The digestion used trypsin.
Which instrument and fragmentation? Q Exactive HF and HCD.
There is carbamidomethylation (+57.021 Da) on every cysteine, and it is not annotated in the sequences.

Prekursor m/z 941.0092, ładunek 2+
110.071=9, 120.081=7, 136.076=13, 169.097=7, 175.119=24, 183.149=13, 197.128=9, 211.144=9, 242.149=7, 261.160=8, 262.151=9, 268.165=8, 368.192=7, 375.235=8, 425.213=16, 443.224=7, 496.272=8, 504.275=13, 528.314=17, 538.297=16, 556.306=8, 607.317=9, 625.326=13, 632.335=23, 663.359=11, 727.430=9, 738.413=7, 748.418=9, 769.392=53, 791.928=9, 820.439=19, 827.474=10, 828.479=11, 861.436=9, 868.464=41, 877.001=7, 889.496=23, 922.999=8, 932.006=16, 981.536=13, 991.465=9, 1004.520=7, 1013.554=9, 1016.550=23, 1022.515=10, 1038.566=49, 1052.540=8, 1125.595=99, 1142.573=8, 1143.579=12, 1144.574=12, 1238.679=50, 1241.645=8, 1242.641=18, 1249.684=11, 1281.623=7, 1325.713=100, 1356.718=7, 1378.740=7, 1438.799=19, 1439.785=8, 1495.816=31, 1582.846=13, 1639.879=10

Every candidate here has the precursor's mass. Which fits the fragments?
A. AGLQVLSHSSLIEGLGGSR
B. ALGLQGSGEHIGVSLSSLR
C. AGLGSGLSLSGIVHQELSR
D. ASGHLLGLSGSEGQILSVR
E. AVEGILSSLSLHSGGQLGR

Chosen: C (AGLGSGLSLSGIVHQELSR). A count of matched b and y ions gives 7 for A, 5 for B, 25 for C, 1 for D and 1 for E.

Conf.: high, 99%
Assignments: [(175.119, "y1 +R"), (262.151, "y2 +S"), (375.235, "y3 +L"), (504.275, "y4 +E"), (632.335, "y5 +Q"), (769.392, "y6 +H"), (868.464, "y7 +V"), (981.536, "y8 +I"), (1038.566, "y9 +G"), (1125.595, "y10 +S"), (1238.679, "y11 +L"), (1325.713, "y12 +S"), (663.359, "y12^2"), (1438.799, "y13 +L"), (1495.816, "y14 +G"), (748.418, "y14^2"), (1582.846, "y15 +S"), (791.928, "y15^2"), (1639.879, "y16 +G"), (820.439, "y16^2"), (242.149, "b3 +AGL"), (443.224, "b6 +GSG"), (556.306, "b7 +L"), (1013.554, "b12"), (1249.684, "b14 +VH"), (368.192, "b5-H2O"), (425.213, "b6-H2O"), (538.297, "b7-H2O"), (625.326, "b8-H2O"), (738.413, "b9-H2O"), (528.314, "a7"), (932.006, "parent-H2O^2"), (110.071, "immonium H")]